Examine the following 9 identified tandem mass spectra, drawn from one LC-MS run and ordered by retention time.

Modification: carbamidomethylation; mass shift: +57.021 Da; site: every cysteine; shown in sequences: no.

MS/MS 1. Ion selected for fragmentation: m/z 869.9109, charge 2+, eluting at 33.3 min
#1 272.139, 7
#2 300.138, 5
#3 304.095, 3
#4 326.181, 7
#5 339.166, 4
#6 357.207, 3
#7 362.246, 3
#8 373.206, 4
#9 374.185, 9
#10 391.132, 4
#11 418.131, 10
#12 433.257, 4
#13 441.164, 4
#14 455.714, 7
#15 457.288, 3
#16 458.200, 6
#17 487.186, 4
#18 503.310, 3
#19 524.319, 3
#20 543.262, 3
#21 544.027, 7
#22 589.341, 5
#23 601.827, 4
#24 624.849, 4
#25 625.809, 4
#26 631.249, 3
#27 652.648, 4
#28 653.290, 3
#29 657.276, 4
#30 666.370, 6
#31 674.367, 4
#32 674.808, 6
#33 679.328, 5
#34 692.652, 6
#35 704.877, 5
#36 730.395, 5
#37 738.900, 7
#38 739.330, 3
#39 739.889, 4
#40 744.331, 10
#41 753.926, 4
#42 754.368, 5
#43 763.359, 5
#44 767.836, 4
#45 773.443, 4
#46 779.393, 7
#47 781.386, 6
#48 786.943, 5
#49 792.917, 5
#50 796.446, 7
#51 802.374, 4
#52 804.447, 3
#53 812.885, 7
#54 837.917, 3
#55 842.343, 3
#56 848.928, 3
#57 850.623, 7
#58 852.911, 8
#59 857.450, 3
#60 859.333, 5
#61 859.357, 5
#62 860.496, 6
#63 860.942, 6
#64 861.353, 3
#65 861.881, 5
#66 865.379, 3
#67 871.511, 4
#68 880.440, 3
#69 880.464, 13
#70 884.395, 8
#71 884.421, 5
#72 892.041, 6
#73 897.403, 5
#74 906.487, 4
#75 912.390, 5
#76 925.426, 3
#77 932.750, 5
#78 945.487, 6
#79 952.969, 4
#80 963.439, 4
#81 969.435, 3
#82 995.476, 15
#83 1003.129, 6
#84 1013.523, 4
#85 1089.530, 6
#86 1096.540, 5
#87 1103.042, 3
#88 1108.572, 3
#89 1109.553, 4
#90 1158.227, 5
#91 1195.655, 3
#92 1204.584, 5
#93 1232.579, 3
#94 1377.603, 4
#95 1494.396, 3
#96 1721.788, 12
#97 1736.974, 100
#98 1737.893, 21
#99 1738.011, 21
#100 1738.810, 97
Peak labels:
666.370: y5+
781.386: y6+
880.464: y7+
995.476: y8+
1108.572: y9+
763.359: y13++
812.885: y14++
631.249: b7+
744.331: b8+
859.357: b9+
1204.584: y10-H2O+
842.343: b9-NH3+
1738.810: prec+
ID: GGVGMDNIDVDYAREK
Confidence in the match: 90%
Competing matches: none found
PTMs: none

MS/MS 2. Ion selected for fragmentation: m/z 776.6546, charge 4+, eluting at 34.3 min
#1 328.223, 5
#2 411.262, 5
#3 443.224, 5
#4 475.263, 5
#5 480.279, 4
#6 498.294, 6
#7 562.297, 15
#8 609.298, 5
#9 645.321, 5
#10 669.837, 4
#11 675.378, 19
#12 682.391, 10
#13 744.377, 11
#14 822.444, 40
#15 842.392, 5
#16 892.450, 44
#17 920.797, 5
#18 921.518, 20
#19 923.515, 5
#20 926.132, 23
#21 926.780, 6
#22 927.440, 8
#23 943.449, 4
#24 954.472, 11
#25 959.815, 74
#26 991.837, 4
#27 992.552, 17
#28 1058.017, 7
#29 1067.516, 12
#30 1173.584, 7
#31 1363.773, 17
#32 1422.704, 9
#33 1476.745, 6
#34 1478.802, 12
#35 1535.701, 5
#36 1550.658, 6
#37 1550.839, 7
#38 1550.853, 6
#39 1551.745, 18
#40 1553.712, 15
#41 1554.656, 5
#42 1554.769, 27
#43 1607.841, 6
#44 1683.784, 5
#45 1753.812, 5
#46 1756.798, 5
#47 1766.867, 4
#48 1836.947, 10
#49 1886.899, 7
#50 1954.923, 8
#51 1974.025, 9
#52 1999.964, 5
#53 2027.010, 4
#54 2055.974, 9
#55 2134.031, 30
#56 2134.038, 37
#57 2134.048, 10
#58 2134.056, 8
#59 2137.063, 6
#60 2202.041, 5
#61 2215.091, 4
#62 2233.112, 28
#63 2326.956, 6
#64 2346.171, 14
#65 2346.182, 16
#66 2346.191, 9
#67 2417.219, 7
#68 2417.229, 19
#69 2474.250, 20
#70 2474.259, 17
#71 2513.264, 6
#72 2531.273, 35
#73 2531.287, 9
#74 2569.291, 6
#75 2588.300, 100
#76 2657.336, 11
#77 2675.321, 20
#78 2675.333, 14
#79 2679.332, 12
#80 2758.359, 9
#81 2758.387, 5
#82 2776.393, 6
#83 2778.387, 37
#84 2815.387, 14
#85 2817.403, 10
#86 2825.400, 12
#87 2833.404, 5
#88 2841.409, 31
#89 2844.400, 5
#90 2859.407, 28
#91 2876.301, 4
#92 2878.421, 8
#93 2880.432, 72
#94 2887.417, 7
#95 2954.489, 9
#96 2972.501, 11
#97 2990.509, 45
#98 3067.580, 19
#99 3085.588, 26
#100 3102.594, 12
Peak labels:
475.263: y4+
562.297: y5+
675.378: y6+
822.444: y7+
921.518: y8+
992.552: y9+
1363.773: y12+
682.391: y12++
1478.802: y13+
1607.841: y14+
1836.947: y16+
1974.025: y17+
2134.038: y18+
1067.516: y18++
2233.112: y19+
2346.191: y20+
2417.229: y21+
2474.250: y22+
2531.273: y23+
2588.300: y24+
2675.321: y25+
892.450: y25+++
2776.393: y26+
926.132: y26+++
959.815: y27+++
2990.509: y28+
328.223: b3+
2215.091: y19-H2O+
2513.264: y23-H2O+
2657.336: y25-H2O+
2758.359: y26-H2O+
2859.407: y27-H2O+
2972.501: y28-H2O+
411.262: b4-H2O+
498.294: b5-H2O+
2841.409: b27-NH3+
ID: IITTSGGGALVCHTQEDKDKAVFLSTQAR
Confidence in the match: 99%
Competing matches: none found
PTMs: only the fixed ones

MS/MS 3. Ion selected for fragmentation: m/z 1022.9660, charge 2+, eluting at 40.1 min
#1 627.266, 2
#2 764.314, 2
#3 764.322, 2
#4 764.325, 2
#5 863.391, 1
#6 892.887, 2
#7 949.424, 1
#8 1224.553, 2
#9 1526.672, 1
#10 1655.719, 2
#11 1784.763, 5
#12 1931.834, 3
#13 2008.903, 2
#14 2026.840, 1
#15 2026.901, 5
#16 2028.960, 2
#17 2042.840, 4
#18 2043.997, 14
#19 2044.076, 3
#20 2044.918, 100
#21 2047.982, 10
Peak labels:
627.266: y5+
764.322: y6+
863.391: y7+
1224.553: y10+
1526.672: y13+
1655.719: y14+
1784.763: y15+
892.887: y15++
1931.834: y16+
2044.918: prec+
ID: IFEENSTFDVVHYDSDK
Confidence in the match: 90%
Competing matches: none found
PTMs: none

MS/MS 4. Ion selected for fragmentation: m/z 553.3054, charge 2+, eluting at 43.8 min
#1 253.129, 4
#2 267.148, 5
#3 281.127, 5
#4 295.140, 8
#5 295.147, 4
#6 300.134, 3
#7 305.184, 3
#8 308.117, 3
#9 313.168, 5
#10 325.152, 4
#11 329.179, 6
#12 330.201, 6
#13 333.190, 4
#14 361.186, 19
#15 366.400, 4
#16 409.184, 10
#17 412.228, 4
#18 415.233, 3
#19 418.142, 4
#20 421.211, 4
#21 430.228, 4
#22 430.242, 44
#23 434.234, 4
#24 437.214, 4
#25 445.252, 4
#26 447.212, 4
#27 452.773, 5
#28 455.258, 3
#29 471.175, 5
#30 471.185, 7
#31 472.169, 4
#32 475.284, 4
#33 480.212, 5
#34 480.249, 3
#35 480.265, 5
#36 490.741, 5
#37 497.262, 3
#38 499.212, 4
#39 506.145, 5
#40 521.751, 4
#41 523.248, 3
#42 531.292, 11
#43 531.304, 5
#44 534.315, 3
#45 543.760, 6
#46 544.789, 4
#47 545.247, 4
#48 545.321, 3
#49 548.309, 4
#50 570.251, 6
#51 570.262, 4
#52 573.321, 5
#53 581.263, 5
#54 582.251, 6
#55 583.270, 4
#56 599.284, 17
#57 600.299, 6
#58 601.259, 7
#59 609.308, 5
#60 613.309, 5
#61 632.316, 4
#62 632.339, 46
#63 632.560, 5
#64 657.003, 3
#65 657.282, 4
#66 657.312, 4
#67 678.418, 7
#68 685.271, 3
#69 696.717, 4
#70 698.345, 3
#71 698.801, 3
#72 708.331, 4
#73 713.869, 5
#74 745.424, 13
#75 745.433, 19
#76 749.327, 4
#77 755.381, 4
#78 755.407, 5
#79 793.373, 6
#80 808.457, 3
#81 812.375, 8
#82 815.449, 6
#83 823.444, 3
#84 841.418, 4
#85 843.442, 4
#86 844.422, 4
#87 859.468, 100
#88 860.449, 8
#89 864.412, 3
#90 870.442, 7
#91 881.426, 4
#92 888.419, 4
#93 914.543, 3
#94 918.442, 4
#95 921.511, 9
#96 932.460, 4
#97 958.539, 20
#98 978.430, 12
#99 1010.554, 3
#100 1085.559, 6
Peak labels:
333.190: y2+
430.242: y3+
531.292: y4+
632.339: y5+
745.424: y6+
859.468: y7+
958.539: y8+
361.186: b3+
755.407: b7-H2O+
544.789: prec-NH3++
329.179: NIT internal
430.228: NITT internal
ID: FVNITTPWK
Confidence in the match: 99%
Competing matches: none found
PTMs: none

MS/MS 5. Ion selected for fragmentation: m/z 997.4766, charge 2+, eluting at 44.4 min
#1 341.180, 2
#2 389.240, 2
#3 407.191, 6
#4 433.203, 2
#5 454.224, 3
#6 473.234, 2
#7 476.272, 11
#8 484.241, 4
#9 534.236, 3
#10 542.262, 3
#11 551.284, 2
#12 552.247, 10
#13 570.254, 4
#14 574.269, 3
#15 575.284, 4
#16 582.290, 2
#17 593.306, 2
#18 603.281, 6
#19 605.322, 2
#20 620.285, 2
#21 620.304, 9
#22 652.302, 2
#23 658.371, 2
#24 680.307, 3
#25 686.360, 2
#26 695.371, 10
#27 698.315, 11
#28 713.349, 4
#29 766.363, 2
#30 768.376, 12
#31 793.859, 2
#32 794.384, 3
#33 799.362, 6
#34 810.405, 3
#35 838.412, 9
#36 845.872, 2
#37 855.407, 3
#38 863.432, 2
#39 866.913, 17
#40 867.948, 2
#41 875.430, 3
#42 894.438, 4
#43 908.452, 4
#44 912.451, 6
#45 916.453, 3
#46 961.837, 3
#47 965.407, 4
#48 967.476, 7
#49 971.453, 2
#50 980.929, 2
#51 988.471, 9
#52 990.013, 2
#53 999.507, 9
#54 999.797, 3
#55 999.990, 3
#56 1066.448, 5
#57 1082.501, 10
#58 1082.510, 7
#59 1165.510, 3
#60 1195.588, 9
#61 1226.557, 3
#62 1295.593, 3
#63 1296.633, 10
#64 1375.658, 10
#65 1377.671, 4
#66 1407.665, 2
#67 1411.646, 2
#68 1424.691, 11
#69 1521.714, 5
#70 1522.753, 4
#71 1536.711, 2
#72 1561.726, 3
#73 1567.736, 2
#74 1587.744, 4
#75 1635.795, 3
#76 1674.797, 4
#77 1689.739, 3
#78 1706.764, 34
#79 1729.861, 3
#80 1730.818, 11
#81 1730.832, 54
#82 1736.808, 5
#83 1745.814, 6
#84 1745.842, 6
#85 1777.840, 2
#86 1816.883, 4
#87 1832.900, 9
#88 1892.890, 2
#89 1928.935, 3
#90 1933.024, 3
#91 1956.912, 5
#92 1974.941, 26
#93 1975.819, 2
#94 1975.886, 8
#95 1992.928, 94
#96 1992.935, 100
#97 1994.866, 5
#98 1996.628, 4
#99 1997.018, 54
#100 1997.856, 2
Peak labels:
389.240: y3+
476.272: y4+
605.322: y5+
768.376: y6+
967.476: y8+
484.241: y8++
1082.501: y9+
1195.588: y10+
1296.633: y11+
1424.691: y12+
1587.744: y13+
794.384: y13++
1674.797: y14+
1745.814: y15+
1892.890: y16+
407.191: b4+
570.254: b5+
698.315: b6+
799.362: b7+
912.451: b8+
1226.557: b11+
1407.665: y12-NH3+
552.247: b5-H2O+
680.307: b6-H2O+
894.438: b8-H2O+
542.262: a5+
988.471: prec-H2O++
ID: TFASYQTIDQAYESELK
Confidence in the match: 99%
Competing matches: none found
PTMs: none
Taxon: Chryseobacterium nematophagum
Looks chimeric with: SGLTNFPIVTGDM(+15.99)NVGDNK/2 at m/z 997.98, with y4+ 433.203, b5+ 473.234, b6+ 620.304, y10+ 1066.448, y11+ 1165.510, y13+ 1375.658

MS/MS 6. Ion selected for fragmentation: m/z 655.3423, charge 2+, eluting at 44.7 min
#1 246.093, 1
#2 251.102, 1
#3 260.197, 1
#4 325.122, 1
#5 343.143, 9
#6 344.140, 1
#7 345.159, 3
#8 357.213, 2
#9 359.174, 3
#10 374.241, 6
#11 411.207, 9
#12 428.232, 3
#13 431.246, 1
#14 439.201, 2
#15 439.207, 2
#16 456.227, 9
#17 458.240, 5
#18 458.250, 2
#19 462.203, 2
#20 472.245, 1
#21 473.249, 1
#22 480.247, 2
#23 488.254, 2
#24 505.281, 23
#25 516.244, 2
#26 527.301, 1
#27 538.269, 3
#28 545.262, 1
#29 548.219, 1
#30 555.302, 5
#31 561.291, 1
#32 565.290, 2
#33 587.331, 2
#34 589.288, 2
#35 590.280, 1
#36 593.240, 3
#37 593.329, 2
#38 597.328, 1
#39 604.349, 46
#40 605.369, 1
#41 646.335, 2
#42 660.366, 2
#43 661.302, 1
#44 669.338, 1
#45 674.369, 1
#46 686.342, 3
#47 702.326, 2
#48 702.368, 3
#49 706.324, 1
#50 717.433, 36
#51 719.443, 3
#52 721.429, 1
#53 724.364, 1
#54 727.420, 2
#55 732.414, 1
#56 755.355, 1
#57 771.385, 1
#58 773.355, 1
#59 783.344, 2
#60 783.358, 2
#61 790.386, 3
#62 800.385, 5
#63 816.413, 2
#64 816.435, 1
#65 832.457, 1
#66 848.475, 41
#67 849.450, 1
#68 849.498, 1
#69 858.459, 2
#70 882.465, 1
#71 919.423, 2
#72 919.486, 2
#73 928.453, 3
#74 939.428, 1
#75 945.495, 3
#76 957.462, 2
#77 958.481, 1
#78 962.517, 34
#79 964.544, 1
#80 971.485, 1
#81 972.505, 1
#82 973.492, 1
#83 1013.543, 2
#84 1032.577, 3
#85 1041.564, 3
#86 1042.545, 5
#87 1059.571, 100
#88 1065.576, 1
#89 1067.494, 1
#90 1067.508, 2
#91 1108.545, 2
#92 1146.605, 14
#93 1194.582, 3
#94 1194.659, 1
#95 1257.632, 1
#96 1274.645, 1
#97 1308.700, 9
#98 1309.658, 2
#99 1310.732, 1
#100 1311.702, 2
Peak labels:
260.197: y2+
374.241: y3+
505.281: y4+
604.349: y5+
717.433: y6+
848.475: y7+
962.517: y8+
1059.571: y9+
1146.605: y10+
251.102: b2+
462.203: b4+
593.240: b5+
706.324: b6+
357.213: y3-NH3+
488.254: y4-NH3+
945.495: y8-NH3+
473.249: y8-NH3++
1042.545: y9-NH3+
565.290: y10-NH3++
646.335: prec-H2O++
1309.658: prec+
246.093: NM internal
343.143: PNM internal
345.159: VMN internal
359.174: NMI internal
456.227: PNMI internal
686.342: PNMIVM internal
ID: YSPNMIVMNLK
Confidence in the match: 99%
Competing matches: none found
PTMs: none
Looks chimeric with: FMLSTAVSAVER/2 at m/z 655.85, with y6+ 660.366, y8+ 832.457, y9+ 919.486, y10+ 1032.577

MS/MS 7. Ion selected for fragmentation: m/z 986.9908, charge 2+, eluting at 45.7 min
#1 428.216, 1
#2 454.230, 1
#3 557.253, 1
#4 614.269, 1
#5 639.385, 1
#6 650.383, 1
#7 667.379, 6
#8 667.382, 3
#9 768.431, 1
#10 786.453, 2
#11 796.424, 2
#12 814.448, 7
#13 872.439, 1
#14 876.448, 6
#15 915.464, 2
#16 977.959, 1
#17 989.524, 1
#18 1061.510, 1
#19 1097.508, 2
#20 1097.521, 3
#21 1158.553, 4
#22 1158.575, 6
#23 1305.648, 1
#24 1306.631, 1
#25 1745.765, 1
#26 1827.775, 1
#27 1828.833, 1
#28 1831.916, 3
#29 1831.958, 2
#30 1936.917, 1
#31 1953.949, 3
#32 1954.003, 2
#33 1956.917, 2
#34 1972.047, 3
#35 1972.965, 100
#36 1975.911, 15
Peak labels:
876.448: y7+
989.524: y8+
557.253: b5+
614.269: b6+
1097.521: b10+
1972.965: prec+
ID: HNFSAGPCILPQEVFEK
Confidence in the match: 90%
Competing matches: none found
PTMs: only the fixed ones
Taxon: Chryseobacterium nematophagum

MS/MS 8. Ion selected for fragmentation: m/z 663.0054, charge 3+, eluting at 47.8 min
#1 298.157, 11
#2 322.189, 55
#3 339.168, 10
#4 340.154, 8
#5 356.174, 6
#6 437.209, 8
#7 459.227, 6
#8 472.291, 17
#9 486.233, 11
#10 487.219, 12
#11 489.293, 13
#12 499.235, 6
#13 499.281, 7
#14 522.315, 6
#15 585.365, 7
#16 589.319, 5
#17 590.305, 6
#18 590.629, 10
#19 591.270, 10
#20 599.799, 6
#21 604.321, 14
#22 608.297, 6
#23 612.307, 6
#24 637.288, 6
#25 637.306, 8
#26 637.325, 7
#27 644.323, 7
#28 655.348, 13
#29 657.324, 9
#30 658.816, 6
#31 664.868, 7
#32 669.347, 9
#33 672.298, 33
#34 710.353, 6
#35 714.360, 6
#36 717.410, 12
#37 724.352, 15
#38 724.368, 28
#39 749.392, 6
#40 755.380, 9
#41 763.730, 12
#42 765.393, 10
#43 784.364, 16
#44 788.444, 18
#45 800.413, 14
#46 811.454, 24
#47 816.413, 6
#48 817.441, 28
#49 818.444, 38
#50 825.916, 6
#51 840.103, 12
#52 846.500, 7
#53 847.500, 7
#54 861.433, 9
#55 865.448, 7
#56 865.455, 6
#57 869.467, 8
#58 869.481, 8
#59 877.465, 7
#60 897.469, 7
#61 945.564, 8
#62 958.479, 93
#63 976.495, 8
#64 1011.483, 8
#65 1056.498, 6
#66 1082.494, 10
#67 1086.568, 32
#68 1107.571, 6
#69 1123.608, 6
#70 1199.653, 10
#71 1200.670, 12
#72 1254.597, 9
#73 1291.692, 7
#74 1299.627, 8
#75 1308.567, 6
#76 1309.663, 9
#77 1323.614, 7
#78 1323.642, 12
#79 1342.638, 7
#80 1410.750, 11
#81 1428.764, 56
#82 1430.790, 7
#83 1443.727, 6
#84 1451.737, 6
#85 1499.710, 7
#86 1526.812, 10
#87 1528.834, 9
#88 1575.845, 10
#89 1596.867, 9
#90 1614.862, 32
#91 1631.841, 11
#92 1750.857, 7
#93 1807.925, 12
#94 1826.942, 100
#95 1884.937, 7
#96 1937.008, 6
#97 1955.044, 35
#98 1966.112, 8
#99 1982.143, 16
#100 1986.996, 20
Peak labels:
489.293: y3+
604.321: y4+
717.410: y5+
788.444: y6+
976.495: y8+
1631.841: y14+
816.413: y14++
958.479: y16++
356.174: b3+
784.364: b7+
1011.483: b9+
1750.857: y15-H2O+
591.270: b11-H2O++
657.324: prec-NH3+++
1986.996: prec+
ID: AFHIDEALNGMAIDKWR
Confidence in the match: 99%
Competing matches: none found
PTMs: none

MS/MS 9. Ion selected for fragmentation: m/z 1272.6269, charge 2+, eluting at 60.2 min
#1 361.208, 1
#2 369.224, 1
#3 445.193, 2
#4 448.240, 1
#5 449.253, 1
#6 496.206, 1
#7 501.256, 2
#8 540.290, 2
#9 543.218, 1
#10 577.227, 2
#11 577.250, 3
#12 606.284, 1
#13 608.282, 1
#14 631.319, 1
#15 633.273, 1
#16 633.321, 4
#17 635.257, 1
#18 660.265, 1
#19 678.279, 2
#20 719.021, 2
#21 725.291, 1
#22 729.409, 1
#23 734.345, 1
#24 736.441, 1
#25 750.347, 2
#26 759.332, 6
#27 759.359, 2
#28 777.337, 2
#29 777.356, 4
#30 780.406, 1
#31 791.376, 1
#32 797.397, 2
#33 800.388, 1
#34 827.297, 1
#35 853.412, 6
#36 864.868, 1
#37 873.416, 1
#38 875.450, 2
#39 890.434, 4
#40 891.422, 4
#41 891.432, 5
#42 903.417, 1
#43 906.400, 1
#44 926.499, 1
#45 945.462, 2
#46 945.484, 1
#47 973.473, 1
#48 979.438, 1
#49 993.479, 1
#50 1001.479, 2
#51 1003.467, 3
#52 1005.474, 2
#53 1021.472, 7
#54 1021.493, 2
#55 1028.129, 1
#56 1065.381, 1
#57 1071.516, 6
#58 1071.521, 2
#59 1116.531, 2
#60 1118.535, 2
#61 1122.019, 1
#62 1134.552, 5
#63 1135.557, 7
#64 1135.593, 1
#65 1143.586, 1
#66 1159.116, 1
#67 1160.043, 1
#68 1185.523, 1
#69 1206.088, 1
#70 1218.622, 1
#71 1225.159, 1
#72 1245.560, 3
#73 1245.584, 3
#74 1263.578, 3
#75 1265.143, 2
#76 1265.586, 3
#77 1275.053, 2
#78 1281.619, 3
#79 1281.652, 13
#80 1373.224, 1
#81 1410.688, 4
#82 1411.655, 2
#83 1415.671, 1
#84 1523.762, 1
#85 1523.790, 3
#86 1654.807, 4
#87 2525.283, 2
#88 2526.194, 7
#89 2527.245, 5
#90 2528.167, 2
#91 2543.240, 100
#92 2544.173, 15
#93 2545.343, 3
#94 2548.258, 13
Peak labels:
448.240: y4+
633.321: y6+
853.412: y8+
1071.516: y10+
1281.652: y12+
1410.688: y13+
1523.762: y14+
1654.807: y15+
577.227: b5+
678.279: b6+
777.337: b7+
890.434: b8+
1021.472: b9+
1134.552: b10+
1263.578: b11+
875.450: y16-H2O++
660.265: b6-H2O+
759.332: b7-H2O+
873.416: b8-NH3+
1003.467: b9-H2O+
1116.531: b10-H2O+
1245.584: b11-H2O+
993.479: a9+
1135.557: b10+ isotope
ID: MQTTDTVLMIEPIAFGYNAETAK
Confidence in the match: 99%
Competing matches: none found
PTMs: none

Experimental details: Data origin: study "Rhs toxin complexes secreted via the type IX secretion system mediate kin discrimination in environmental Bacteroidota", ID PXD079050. The sample was prepared from Chryseobacterium nematophagum. The sample: material: culture supernatant (secreted proteins); time: overnight culture; extract: TCA precipitation. The proteins underwent trypsin digestion. Spectra were acquired on timsTOF HT.